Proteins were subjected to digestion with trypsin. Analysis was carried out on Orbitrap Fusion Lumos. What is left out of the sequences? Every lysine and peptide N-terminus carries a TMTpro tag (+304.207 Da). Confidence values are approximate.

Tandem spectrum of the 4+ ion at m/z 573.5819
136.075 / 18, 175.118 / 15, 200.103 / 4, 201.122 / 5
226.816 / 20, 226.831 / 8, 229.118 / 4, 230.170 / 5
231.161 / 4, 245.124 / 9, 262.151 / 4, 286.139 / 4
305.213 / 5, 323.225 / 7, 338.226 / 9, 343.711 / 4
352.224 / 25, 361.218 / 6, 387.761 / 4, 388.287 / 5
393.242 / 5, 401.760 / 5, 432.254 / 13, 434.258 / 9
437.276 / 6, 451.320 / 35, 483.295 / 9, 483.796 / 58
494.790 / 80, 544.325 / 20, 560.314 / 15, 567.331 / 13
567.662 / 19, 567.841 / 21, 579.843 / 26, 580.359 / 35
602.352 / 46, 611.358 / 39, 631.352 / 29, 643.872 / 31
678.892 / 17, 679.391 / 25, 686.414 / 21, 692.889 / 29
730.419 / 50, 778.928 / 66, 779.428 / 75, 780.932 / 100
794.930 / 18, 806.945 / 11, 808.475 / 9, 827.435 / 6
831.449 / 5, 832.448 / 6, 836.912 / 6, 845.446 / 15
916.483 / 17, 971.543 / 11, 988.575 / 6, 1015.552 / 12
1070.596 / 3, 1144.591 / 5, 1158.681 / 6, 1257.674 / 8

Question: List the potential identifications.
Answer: KNDPASYVEVEK (0.99)

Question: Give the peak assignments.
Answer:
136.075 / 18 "imm. Y", 175.118 / 15 "n/a", 200.103 / 4 "n/a", 201.122 / 5 "n/a"
226.816 / 20 "n/a", 226.831 / 8 "n/a", 229.118 / 4 "n/a", 230.170 / 5 "n/a"
231.161 / 4 "n/a", 245.124 / 9 "n/a", 262.151 / 4 "n/a", 286.139 / 4 "n/a"
305.213 / 5 "intact tag", 323.225 / 7 "n/a", 338.226 / 9 "n/a", 343.711 / 4 "n/a"
352.224 / 25 "n/a", 361.218 / 6 "n/a", 387.761 / 4 "n/a", 388.287 / 5 "n/a"
393.242 / 5 "n/a", 401.760 / 5 "n/a", 432.254 / 13 "n/a", 434.258 / 9 "n/a"
437.276 / 6 "n/a", 451.320 / 35 "y1+", 483.295 / 9 "n/a", 483.796 / 58 "b3++"
494.790 / 80 "n/a", 544.325 / 20 "n/a", 560.314 / 15 "n/a", 567.331 / 13 "n/a"
567.662 / 19 "n/a", 567.841 / 21 "b5++", 579.843 / 26 "n/a", 580.359 / 35 "y2+"
602.352 / 46 "b6-H2O++", 611.358 / 39 "b6++", 631.352 / 29 "n/a", 643.872 / 31 "n/a"
678.892 / 17 "n/a", 679.391 / 25 "n/a", 686.414 / 21 "n/a", 692.889 / 29 "b7++"
730.419 / 50 "n/a", 778.928 / 66 "n/a", 779.428 / 75 "n/a", 780.932 / 100 "n/a"
794.930 / 18 "n/a", 806.945 / 11 "b9++", 808.475 / 9 "y4+", 827.435 / 6 "n/a"
831.449 / 5 "n/a", 832.448 / 6 "n/a", 836.912 / 6 "n/a", 845.446 / 15 "n/a"
916.483 / 17 "n/a", 971.543 / 11 "n/a", 988.575 / 6 "n/a", 1015.552 / 12 "n/a"
1070.596 / 3 "y6+", 1144.591 / 5 "n/a", 1158.681 / 6 "n/a", 1257.674 / 8 "n/a"
Another precursor seems to contribute: RIEVADVAQAVSR (3+, m/z 573.33): 175.118 y1+, 262.151 y2+, 361.218 y3+, 432.254 y4+, 560.314 y5+, 631.352 y6+, 730.419 y7+, 845.446 y8+, 916.483 y9+, 988.575 b6+, 1015.552 y10+, 1144.591 y11+, 1158.681 b8+, 1257.674 y12+